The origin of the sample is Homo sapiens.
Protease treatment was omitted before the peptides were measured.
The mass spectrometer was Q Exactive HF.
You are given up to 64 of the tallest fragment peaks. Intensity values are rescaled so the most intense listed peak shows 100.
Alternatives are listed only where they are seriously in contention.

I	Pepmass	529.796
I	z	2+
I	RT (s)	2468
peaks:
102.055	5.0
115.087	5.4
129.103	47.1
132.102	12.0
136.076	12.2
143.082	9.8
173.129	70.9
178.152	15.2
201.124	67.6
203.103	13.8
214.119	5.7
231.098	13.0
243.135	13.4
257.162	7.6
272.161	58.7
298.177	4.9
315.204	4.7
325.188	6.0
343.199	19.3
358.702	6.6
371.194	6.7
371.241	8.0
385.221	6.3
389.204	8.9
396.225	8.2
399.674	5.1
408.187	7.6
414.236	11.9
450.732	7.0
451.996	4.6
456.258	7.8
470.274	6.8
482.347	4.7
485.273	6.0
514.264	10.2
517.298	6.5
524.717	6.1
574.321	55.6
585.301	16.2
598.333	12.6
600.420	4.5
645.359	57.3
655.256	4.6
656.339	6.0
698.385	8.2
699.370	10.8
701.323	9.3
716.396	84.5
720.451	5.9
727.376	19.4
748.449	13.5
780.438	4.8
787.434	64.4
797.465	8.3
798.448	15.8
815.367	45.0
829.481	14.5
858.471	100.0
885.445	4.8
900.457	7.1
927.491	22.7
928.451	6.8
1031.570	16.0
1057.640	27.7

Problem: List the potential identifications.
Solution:
- SLAAAAGKQEL | near certain

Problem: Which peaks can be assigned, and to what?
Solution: 858.471: y9+, 716.396: y7+, 173.129: a2+, 201.124: b2+, 787.434: y8+, 272.161: b3+, 645.359: y6+, 574.321: y5+, 927.491: b10+, 343.199: b4+, 798.448: b9+, 243.135: y2-H2O+, 132.102: y1+, 414.236: b5+, 699.370: y7-NH3+, 143.082: int. AA, 389.204: y3+, 396.225: b5-H2O+, 698.385: y7-H2O+, 257.162: int. KQ, 371.194: y3-H2O+, 358.702: y7++, 517.298: y4+, 385.221: int. AGKQ, 325.188: b4-H2O+, 485.273: b6+, 214.119: int. AAA, 115.087: int. AA-CO, 102.055: immonium E, 780.438: b9-H2O+, 315.204: a4+

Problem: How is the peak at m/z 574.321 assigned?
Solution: The peak at m/z 574.321 is y5+: the last 5 residues (GKQEL), charge 1+.

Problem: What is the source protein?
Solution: Somatostatin (SST, P61278), residues 38 to 48.

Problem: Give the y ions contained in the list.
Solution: y1, y3, y4, y5, y6, y7, y8 and y9.